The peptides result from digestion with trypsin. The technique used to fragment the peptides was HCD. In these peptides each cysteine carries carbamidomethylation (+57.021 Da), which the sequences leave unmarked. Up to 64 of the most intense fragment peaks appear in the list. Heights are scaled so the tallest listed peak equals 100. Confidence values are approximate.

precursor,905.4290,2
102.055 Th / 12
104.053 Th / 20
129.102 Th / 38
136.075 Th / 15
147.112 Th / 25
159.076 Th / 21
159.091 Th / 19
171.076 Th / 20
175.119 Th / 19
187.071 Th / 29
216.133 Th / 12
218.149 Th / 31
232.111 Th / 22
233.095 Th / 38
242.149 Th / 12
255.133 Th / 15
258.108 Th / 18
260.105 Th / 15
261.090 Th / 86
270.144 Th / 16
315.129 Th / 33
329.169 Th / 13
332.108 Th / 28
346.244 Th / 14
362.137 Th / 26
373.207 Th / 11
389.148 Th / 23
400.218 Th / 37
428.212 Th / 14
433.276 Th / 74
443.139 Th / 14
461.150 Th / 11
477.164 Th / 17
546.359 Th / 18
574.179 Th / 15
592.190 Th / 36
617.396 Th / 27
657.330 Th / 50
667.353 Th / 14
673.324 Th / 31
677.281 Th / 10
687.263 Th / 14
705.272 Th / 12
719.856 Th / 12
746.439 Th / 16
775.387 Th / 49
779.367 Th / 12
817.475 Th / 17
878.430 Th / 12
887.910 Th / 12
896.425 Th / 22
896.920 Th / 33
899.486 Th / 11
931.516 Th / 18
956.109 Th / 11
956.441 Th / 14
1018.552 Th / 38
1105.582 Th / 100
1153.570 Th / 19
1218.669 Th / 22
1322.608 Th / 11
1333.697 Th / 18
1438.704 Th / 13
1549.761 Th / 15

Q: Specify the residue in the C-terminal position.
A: Residue: lysine (K).

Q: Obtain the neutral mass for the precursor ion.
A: 1808.843 Da, i.e. (m/z − 1.00728) × 2.

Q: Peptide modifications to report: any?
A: No, none.

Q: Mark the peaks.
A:
y1 147.112
y2 218.149
y3 346.244
y4 433.276
y5 546.359
y6 617.396
y7 746.439
y8 817.475
y9 931.516
y10 1018.552
y11 1105.582
y12 1218.669
y13 1333.697
y13^2 667.353
y15 1549.761
y15^2 775.387
b2 261.090
b3 362.137
b4 477.164
b5 592.190
b6 705.272
y1-H2O 129.102
b5-H2O 574.179
b6-H2O 687.263
a2 233.095
a6 677.281
p-H2O^2 896.425
p-NH3^2 896.920
SK internal 216.133
NAE internal 315.129
TDD internal 332.108
ETDD internal 461.150
imm(E) 102.055
imm(M) 104.053

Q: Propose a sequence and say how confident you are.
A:
- METDDLSSNAEAISKAK (99%)

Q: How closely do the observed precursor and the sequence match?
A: The theoretical m/z is 905.4304, which gives an error of -1.5 ppm.

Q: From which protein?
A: Myosin-8 (MYH8, P13535), residues 1229 to 1245.

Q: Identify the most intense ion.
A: m/z 1105.582 = y11; the last 11 residues (SSNAEAISKAK), charge 1+.

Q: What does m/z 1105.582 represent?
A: Peak at m/z 1105.582, assigned y11: the last 11 residues (SSNAEAISKAK), charge 1+.